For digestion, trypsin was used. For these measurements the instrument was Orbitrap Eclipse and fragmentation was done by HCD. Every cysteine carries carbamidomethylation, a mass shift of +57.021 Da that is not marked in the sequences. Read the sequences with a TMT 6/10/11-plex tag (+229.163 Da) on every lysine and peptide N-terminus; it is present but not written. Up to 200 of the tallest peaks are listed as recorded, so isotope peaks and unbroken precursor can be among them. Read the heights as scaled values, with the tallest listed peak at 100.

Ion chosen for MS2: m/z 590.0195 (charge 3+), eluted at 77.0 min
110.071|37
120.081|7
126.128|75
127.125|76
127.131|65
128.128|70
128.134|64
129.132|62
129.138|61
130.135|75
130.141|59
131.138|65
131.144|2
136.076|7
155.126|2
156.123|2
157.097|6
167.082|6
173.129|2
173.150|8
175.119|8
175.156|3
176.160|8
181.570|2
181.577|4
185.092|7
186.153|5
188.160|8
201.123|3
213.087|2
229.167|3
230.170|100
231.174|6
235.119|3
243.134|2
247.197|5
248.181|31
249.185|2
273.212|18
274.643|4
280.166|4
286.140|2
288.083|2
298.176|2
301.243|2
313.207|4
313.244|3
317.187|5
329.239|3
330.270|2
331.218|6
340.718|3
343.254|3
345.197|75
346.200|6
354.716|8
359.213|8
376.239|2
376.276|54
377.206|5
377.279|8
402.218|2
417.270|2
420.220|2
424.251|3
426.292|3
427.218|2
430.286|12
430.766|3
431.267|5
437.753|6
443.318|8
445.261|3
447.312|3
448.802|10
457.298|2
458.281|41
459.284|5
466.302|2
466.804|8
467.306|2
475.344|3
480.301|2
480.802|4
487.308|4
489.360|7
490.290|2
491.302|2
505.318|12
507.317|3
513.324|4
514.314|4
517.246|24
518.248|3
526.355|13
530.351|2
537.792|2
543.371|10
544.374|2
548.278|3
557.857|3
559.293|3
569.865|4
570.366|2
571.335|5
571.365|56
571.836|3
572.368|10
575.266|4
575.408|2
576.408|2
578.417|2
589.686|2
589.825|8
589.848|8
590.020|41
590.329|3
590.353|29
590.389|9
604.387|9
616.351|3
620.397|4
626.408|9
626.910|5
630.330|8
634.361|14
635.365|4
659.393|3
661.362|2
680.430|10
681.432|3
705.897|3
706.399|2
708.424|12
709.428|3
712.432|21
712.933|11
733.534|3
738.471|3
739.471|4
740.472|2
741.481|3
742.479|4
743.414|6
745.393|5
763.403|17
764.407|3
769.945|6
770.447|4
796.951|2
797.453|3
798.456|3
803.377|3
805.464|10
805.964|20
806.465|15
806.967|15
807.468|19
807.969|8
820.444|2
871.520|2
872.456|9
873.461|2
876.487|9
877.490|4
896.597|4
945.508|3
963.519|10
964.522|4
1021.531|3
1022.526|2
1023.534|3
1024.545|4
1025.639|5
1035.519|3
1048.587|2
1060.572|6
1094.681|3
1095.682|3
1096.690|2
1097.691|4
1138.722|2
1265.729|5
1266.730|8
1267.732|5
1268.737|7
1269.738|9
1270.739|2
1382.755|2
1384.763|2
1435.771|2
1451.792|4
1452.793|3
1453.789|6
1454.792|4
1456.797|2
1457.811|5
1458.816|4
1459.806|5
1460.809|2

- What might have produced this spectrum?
  N(+0.98)GDILEYKK
Est. probability: 0.99

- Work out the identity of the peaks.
  reporter ion = 126.128, reporter ion = 127.125, reporter ion = 127.131, reporter ion = 128.128, reporter ion = 128.134, reporter ion = 129.132, reporter ion = 129.138, reporter ion = 130.135, reporter ion = 130.141, reporter ion = 131.138, reporter ion = 131.144, immonium Y = 136.076, whole tag = 230.170, whole tag isotope = 231.174, int GDI = 286.140, b1 = 345.197, b1 isotope = 346.200, y1 = 376.276, y1 isotope = 377.279, b2 = 402.218, y3 2+ = 448.802, y4 2+ = 513.324, b3 = 517.246, b3 isotope = 518.248, y5 2+ = 569.865, y5 2+ isotope = 570.366, prec 3+ = 590.020, prec 3+ isotope = 590.353, y6 2+ = 626.408, y6 2+ isotope = 626.910, b4 = 630.330, y8 2+ = 712.432, y8 2+ isotope = 712.933, y2 = 733.534, b5 = 743.414, b6 = 872.456, b6 isotope = 873.461, y3 = 896.597, y4 = 1025.639, b7 = 1035.519, y5 = 1138.722

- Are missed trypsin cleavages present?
  The number of missed sites is 1: after K8.

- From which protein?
  Talin-2 (Tln2, Q71LX4), residues 77 to 85.

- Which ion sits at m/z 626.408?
  The ion y6 2+ accounts for m/z 626.408: the last 6 residues (ILEYKK), charge 2+.